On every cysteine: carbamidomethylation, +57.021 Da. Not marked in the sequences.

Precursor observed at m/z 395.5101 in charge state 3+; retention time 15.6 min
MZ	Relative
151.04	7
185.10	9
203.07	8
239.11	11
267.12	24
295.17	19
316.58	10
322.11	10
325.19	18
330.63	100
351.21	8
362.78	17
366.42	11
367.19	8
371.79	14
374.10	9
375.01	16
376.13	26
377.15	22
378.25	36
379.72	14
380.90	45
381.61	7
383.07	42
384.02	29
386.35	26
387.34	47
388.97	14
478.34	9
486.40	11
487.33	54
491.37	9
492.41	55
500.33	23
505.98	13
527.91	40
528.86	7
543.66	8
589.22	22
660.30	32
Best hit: VIHEQVNHR and an iron(III) ion in place of three protons (+52.911 Da), position not fixed by the fragments
Match confidence: strong
From protein: DNA topoisomerase 2-alpha (TOP2A, P11388)
Position in protein: 288-296
Measured neutral mass: 1183.508 Da
Peak assignments: {"543.66": "y8^2", "362.78": "y8^3", "660.30": "b5", "330.63": "b5^2", "505.98": "b8^2", "295.17": "y2-NH3", "185.10": "a2"}

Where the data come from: The sample analysed here came from Homo sapiens. Conditions of this sample: strain: HEK293 (protein source); material: recombinant deubiquitinated TOP2B protein, gel band; method: nano C18 LC-MS/MS, LTQ-Orbitrap Velos Pro, CID top-10. For digestion, trypsin was used. The technique used to fragment the peptides was CID. Low-resolution MS/MS; allow 0.5 m/z on fragment masses.